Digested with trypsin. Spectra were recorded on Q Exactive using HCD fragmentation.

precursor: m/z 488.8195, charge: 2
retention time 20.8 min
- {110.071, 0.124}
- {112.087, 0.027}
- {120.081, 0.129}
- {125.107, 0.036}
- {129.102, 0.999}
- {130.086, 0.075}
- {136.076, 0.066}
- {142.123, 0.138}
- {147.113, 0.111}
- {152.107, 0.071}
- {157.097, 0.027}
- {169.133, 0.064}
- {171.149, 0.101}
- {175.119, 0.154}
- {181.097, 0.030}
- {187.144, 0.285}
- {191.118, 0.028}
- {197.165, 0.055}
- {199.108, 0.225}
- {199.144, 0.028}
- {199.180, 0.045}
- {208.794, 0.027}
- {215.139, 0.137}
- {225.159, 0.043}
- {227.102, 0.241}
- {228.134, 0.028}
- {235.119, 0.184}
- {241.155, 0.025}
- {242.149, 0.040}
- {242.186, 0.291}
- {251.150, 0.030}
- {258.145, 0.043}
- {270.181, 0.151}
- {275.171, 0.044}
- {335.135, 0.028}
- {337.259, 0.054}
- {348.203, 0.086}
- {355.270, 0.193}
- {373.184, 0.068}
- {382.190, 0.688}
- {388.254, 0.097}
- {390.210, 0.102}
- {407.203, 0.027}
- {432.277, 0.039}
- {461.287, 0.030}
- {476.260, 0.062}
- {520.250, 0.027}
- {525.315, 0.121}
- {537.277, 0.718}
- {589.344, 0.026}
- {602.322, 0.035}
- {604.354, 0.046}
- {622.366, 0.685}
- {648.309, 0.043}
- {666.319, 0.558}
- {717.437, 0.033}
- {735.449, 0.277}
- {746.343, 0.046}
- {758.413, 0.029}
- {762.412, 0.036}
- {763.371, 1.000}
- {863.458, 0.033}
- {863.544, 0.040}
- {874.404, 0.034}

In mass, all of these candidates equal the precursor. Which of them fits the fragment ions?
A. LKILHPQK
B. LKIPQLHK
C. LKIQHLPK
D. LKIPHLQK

The peptide is LKIPHLQK (D). In terms of matched b and y ions, the counts are 8 for A, 8 for B, 7 for C and 10 for D.

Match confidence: 0.99
Fragment annotation: 110.071 H immonium | 129.102 y1-H2O | 130.086 y1-NH3 | 147.113 y1 | 225.159 b2-NH3 | 242.186 b2 | 258.145 y2-NH3 | 275.171 y2 | 337.259 b3-H2O | 348.203 internal IPH | 355.270 b3 | 388.254 y3 | 432.277 y7 2+ | 461.287 internal IPHL | 476.260 internal PHLQ | 525.315 y4 | 622.366 y5 | 735.449 y6 | 863.544 y7
Another precursor seems to contribute: LTPEFSQR/2 at m/z 489.26, with 175.119 y1 | 215.139 b2 | 390.210 y3 | 537.277 y4 | 666.319 y5 | 763.371 y6